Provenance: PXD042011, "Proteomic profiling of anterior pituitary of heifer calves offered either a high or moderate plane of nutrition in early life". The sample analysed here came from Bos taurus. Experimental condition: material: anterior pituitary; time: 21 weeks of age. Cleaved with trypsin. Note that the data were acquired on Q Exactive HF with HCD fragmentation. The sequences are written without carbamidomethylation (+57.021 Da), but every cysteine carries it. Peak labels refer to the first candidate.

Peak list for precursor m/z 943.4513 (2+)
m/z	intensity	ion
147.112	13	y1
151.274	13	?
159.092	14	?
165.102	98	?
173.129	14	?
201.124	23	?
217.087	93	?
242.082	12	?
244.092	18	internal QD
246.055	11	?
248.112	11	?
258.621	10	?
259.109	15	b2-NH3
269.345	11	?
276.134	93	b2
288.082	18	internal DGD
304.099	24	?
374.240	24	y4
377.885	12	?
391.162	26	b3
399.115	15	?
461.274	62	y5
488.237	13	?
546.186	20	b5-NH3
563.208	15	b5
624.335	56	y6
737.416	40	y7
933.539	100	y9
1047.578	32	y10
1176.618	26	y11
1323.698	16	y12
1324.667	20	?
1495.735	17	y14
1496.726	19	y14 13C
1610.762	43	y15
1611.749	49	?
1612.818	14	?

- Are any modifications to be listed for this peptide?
  No, there is none to report.

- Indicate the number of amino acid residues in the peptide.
  Length: 17 residues.

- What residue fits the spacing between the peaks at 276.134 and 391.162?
  The gap comes to 115.028. The residue that fits is aspartate (D), residue mass 115.027.

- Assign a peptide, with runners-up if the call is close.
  {"FQDGDFENPVLYSGAVK": "confident"}

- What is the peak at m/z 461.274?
  You are looking at y5 at m/z 461.274, which corresponds to the last 5 residues (SGAVK), charge 1+.

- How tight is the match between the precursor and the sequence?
  From the calculated m/z, 943.4520, an error of -0.7 ppm follows.

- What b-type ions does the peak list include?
  b2, b3 and b5.

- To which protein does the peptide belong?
  Endoplasmic reticulum resident protein 29 (ERP29, P81623), residues 118 to 134.